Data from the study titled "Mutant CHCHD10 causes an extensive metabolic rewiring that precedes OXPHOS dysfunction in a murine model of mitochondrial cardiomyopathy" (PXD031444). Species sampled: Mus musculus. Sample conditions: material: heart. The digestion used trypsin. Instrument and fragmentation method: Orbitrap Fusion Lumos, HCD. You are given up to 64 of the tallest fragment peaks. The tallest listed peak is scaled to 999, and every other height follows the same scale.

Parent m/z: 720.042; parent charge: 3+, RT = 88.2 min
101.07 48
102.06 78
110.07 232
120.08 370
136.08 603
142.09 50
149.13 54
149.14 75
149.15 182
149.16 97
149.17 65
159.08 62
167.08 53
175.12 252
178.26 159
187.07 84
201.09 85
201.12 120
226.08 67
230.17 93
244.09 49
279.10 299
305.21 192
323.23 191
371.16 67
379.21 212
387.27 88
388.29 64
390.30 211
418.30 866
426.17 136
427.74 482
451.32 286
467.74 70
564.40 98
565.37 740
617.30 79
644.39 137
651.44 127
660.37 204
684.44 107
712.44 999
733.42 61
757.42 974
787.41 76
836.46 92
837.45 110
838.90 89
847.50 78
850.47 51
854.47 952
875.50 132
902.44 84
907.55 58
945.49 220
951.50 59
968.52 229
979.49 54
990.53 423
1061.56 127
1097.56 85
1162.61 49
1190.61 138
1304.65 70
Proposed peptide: [TMTpro]-IFFYDAENPPGSEVLR [99%]
PTMs: a TMTpro tag on the N-terminus
Elemental formula: C94[13C]7H149N21[15N]2O29
Monoisotopic mass: 2157.1067 Da
Share of listed intensity explained: 77%
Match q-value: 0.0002
Order taken from the database: G11-E13, V14-L15
Annotation:
101.07 48 ?
102.06 78 Imm-E
110.07 232 ?
120.08 370 Imm-F
136.08 603 Imm-Y
142.09 50 ?
149.13 54 ?
149.14 75 ?
149.15 182 ?
149.16 97 ?
149.17 65 ?
159.08 62 internal DA-CO
167.08 53 ?
175.12 252 y1
178.26 159 ?
187.07 84 internal DA
201.09 85 internal AE
201.12 120 ?
226.08 67 internal EN-H2O
230.17 93 ?
244.09 49 internal EN
279.10 299 internal YD
305.21 192 cleaved tag
323.23 191 ?
371.16 67 internal PGSE
379.21 212 y7^2
387.27 88 y3
388.29 64 ?
390.30 211 a1
418.30 866 b1
426.17 136 internal FYD
427.74 482 y8^2
451.32 286 ?
467.74 70 ?
564.40 98 ?
565.37 740 b2
617.30 79 ?
644.39 137 ?
651.44 127 ?
660.37 204 y6
684.44 107 a3
712.44 999 b3
733.42 61 ?
757.42 974 y7
787.41 76 ?
836.46 92 y8-H2O
837.45 110 y8-NH3
838.90 89 ?
847.50 78 a4
850.47 51 ?
854.47 952 y8
875.50 132 b4
902.44 84 ?
907.55 58 ?
945.49 220 ?
951.50 59 y9-NH3
968.52 229 y9
979.49 54 ?
990.53 423 b5
1061.56 127 b6
1097.56 85 y10
1162.61 49 a7
1190.61 138 b7
1304.65 70 b8